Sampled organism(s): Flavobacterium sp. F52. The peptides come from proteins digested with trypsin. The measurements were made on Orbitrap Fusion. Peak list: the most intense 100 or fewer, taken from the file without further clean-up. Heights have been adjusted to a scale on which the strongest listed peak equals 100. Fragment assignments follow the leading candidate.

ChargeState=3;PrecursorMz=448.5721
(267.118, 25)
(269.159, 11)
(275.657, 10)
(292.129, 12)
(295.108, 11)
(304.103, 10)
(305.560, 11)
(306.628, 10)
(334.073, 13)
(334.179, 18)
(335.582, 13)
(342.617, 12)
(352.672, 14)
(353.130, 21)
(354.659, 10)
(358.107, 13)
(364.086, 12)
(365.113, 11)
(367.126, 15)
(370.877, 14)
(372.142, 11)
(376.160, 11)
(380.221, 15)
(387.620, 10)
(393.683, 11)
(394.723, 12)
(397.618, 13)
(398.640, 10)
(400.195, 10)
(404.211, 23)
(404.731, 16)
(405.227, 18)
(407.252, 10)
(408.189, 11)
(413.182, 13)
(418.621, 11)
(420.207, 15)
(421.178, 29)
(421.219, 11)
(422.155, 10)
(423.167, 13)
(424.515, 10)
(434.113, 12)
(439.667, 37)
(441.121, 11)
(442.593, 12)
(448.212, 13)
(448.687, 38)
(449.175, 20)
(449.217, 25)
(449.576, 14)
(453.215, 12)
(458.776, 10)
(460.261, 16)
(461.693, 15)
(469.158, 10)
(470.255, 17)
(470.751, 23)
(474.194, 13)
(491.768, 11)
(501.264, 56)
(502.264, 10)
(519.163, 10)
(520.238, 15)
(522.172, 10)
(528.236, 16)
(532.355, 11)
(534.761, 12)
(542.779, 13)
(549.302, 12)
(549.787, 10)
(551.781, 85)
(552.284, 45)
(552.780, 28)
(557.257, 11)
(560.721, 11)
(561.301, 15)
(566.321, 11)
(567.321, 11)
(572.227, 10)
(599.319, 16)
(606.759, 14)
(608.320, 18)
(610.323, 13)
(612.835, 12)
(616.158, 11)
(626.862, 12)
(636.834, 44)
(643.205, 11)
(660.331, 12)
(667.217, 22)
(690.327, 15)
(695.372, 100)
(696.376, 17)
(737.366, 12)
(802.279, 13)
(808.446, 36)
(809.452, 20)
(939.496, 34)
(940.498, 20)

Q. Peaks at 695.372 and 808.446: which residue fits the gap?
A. Here the gap is 113.074, a match for leucine or isoleucine (L/I) with its residue mass of 113.084.

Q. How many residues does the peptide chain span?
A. Residues: 11.

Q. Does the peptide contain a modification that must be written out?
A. None.

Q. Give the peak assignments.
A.
y4 566.321
y5 +E 695.372
y6 +I 808.446
y6^2+ 404.731
y7 +M 939.496
y7^2+ 470.255
y8^2+ +Y 551.781
y9^2+ +L 608.320
y10^2+ +G 636.834
y4-NH3 549.302
y8-H2O^2+ 542.779
y9-H2O^2+ 599.319
y8^2+ isotope 552.284
y5 isotope 696.376
y6 isotope 809.452
y7 isotope 940.498

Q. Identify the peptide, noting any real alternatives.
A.
#1 AGLYMIEQYKK - firm

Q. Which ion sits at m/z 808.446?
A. The identity of the m/z 808.446 peak is y6: the last 6 residues (IEQYKK), charge 1+.

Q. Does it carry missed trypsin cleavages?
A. Yes: after K10 (1 in all).